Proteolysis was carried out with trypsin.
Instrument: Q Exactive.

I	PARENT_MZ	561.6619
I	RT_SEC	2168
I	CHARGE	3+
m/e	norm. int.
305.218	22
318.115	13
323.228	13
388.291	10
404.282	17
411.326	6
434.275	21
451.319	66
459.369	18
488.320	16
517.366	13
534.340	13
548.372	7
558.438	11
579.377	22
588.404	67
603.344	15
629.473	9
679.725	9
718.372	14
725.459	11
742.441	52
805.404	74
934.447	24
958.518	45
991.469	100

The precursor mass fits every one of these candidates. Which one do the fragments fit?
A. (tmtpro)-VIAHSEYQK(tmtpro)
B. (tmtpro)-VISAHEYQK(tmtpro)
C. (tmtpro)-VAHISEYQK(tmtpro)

Final answer: A, (tmtpro)-VIAHSEYQK(tmtpro).

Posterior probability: 99%
Peaks accounted for: b1 404.282 | y1 451.319 | b2 517.366 | y2 579.377 | b3 588.404 | b4 725.459 | y3 742.441 | y5 958.518